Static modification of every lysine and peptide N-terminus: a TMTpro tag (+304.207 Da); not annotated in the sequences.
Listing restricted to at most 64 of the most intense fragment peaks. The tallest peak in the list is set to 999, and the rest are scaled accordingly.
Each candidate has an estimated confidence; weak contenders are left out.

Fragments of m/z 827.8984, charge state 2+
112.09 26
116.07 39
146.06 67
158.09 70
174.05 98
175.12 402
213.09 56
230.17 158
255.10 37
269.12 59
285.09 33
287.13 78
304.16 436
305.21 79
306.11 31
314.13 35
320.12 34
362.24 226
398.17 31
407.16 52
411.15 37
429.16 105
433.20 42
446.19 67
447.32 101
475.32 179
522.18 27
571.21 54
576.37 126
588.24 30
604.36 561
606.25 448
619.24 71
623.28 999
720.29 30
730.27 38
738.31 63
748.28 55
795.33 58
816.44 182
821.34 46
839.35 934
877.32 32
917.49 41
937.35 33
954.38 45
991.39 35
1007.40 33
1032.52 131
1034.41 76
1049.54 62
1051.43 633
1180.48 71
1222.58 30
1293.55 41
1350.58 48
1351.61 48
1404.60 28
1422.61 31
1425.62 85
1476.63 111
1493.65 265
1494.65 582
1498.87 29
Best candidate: GLEPDTDW(+3.99)EER
Match probability: 90%
PTMs: oxidation to kynurenine on W8
Chemical formula: C64[13C]7H108N16[15N]2O27
Calculated mass: 1653.7807 Da
Explained intensity: 74%
Bonds covered: 10 of 10
Source protein: Aquaporin-2 (Aqp2, P56402)
Location: 239-249
Protein's organism: Mus musculus
Order not fixed by the main ion series: none
Fragment assignments:
112.09 26 immonium R-NH3
116.07 39 ?
146.06 67 ?
158.09 70 y1-NH3
174.05 98 ?
175.12 402 y1
213.09 56 int PD
230.17 158 ?
255.10 37 ?
269.12 59 ?
285.09 33 ?
287.13 78 y2-NH3
304.16 436 y2
305.21 79 cleaved tag
306.11 31 int DW(+3.99)
314.13 35 int PDT
320.12 34 int W(+3.99)E
362.24 226 b1
398.17 31 ?
407.16 52 int TDW(+3.99)
411.15 37 ?
429.16 105 int PDTD
433.20 42 y3
446.19 67 ?
447.32 101 a2
475.32 179 b2
522.18 27 int DTDW(+3.99)
571.21 54 ?
576.37 126 a3
588.24 30 ?
604.36 561 b3
606.25 448 y4-NH3
619.24 71 int PDTDW(+3.99)
623.28 999 y4
720.29 30 ?
730.27 38 ?
738.31 63 y5
748.28 55 int PDTDW(+3.99)E
795.33 58 ?
816.44 182 b5
821.34 46 y6-H2O
839.35 934 y6
877.32 32 ?
917.49 41 b6
937.35 33 y7-NH3
954.38 45 y7
991.39 35 ?
1007.40 33 ?
1032.52 131 b7
1034.41 76 y8-NH3
1049.54 62 ?
1051.43 633 y8
1180.48 71 y9
1222.58 30 ?
1293.55 41 y10
1350.58 48 ?
1351.61 48 ?
1404.60 28 ?
1422.61 31 ?
1425.62 85 ?
1476.63 111 ?
1493.65 265 ?
1494.65 582 ?
1498.87 29 ?

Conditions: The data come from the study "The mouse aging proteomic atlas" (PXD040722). The sample originates from Mus musculus. Sample details: strain: C57BL/6J; genotype: wild type; mixed in run: ages 6, 15, 24 and 30 months. Proteins were subjected to digestion with trypsin. Measured on Orbitrap Fusion Lumos.